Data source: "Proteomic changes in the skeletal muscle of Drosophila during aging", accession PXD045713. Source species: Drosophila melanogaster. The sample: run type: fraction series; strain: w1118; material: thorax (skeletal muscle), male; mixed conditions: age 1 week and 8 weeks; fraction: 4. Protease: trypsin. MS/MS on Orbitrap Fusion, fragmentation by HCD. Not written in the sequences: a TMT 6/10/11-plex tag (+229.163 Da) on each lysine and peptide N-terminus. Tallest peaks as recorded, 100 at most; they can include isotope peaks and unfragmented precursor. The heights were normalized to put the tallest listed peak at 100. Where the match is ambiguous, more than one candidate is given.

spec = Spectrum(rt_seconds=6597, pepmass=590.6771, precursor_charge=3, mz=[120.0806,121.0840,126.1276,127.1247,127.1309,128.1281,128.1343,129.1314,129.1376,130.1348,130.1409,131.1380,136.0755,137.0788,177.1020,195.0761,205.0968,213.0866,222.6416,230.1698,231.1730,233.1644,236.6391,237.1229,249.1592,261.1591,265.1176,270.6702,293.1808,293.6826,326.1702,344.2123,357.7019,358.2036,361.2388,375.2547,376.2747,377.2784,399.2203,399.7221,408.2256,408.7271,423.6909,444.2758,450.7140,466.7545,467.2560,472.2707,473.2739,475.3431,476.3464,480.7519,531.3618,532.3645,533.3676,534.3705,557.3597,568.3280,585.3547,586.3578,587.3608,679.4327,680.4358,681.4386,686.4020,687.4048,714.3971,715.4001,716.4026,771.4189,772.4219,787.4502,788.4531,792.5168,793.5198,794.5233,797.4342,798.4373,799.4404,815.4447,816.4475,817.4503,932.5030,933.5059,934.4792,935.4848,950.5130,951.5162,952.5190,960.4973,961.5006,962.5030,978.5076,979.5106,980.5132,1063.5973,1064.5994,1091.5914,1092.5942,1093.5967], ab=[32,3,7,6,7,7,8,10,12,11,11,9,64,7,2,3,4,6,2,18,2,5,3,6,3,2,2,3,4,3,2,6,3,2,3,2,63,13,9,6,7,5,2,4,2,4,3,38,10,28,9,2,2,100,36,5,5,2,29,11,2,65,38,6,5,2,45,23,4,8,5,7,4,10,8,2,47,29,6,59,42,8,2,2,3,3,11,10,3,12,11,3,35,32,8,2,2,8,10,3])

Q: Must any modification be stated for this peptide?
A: No reportable modification.

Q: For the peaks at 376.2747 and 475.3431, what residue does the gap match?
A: Observed difference: 99.0684. Matching residue: valine (V). Residue mass: 99.0684.

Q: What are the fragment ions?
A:
ion	m/z
F immonium	120.0806
F immonium iso1	121.0840
tag reporter	126.1276
tag reporter	127.1247
tag reporter	127.1309
tag reporter	128.1281
tag reporter	128.1343
tag reporter	129.1314
tag reporter	129.1376
tag reporter	130.1348
tag reporter	130.1409
tag reporter	131.1380
Y immonium	136.0755
Y immonium iso1	137.0788
int. FG-28	177.1020
int. FG	205.0968
cleaved tag	230.1698
cleaved tag iso1	231.1730
int. LF-28	233.1644
int. TY-28	237.1229
int. LF	261.1591
int. TY	265.1176
b(1)	344.2123
y(1)	376.2747
y(1) iso1	377.2784
a(2)	444.2758
b(2)	472.2707
b(2) iso1	473.2739
y(2)	475.3431
y(2) iso1	476.3464
y(3)	532.3645
y(3) iso1	533.3676
y(3) iso2	534.3705
a(3)	557.3597
b(3)-17	568.3280
b(3)	585.3547
b(3) iso1	586.3578
b(3) iso2	587.3608
y(4)	679.4327
y(4) iso1	680.4358
y(4) iso2	681.4386
a(4)	686.4020
a(4) iso1	687.4048
b(4)	714.3971
b(4) iso1	715.4001
b(4) iso2	716.4026
a(5)	787.4502
a(5) iso1	788.4531
y(5)	792.5168
y(5) iso1	793.5198
y(5) iso2	794.5233
b(5)-18	797.4342
b(5)-18 iso1	798.4373
b(5)-18 iso2	799.4404
b(5)	815.4447
b(5) iso1	816.4475
b(5) iso2	817.4503
a(6)	950.5130
a(6) iso1	951.5162
a(6) iso2	952.5190
b(6)-18	960.4973
b(6)-18 iso1	961.5006
b(6)-18 iso2	962.5030
b(6)	978.5076
b(6) iso1	979.5106
b(6) iso2	980.5132
a(7)	1063.5973
a(7) iso1	1064.5994
b(7)	1091.5914
b(7) iso1	1092.5942
b(7) iso2	1093.5967

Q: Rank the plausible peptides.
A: NQLETYLFGVK (prob. 99%)

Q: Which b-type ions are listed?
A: b1, b2, b3, b4, b5, b6 and b7.

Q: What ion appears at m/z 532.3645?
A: The signal at m/z 532.3645 is annotated y(3): the last 3 residues (GVK), charge 1+.